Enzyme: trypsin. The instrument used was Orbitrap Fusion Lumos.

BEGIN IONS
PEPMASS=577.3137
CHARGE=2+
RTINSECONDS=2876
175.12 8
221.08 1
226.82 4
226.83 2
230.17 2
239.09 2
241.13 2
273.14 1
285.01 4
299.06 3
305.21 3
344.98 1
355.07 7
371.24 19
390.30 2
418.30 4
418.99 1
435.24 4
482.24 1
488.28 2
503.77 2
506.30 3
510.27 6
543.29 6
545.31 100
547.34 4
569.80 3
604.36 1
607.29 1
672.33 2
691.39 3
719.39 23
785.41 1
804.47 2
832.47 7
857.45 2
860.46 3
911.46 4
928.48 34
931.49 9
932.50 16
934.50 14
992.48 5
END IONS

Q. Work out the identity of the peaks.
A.
175.12  y1
305.21  intact tag
371.24  y3-CH4SO
390.30  a1
418.30  b1
435.24  y3
543.29  y5-CH4SO
545.31  precursor-CH4SO 2+
547.34  b2
604.36  b3
607.29  y5
672.33  y6-CH4SO
691.39  a4
719.39  b4
804.47  a5
832.47  b5

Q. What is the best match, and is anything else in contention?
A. {"(+304.21)-LEGDLM(+15.99)R": "near certain, 99%"}

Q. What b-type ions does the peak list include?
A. b1, b2, b3, b4 and b5.